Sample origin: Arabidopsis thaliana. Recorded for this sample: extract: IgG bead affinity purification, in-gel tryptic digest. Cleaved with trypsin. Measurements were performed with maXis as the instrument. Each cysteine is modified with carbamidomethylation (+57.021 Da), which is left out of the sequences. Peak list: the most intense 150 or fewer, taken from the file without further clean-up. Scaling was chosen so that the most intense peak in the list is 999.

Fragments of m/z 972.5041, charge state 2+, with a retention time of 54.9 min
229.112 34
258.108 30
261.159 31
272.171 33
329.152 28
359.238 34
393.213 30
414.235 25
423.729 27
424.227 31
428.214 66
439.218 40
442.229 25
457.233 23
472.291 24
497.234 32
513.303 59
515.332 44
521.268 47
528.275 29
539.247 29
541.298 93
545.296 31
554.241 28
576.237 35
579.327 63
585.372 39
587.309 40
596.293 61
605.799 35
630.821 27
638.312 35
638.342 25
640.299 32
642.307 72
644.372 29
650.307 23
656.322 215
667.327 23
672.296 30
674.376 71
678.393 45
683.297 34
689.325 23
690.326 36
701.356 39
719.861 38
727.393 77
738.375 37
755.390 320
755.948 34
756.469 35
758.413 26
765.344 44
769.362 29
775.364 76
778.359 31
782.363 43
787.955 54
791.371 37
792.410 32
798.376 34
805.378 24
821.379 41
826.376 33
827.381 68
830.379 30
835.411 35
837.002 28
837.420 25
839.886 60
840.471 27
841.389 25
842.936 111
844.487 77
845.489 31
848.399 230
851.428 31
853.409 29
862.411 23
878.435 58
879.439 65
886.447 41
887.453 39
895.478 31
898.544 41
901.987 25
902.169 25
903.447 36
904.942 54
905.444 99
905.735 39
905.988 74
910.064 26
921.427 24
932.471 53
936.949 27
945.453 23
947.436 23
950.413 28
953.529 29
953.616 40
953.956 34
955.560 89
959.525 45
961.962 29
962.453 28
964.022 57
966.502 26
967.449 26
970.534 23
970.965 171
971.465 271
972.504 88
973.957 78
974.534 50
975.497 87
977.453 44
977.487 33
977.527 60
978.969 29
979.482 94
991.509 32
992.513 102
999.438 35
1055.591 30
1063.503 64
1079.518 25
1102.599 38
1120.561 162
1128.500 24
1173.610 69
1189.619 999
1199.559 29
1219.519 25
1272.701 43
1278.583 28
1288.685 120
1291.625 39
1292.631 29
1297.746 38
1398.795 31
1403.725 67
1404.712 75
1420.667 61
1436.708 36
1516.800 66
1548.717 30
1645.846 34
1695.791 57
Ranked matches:
* VAQELDVPLGEDVGYAIR (0.99)
Modified residues: none | Molecular formula: C86H138N22O29 | Calculated mass: 1943.0000 Da | Share of listed intensity explained: 32% | Bond coverage: 9 of 17 | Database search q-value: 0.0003 | Observed mass: 1942.994 Da
Fragment annotation:
359.24 → y3
428.21 → b4
442.23 → AQEL internal
513.30 → a5
541.30 → b5
579.33 → y5
638.31 → b6-H2O
656.32 → b6
678.39 → y6
738.38 → b7-NH3
755.39 → b7
835.41 → b8-NH3
878.44 → y16-H2O++
905.44 → y8-NH3
972.50 → prec++
979.48 → y9
1189.62 → y11
1288.69 → y12
1403.73 → y13
1404.71 → b14-H2O
1516.80 → y14
1645.85 → y15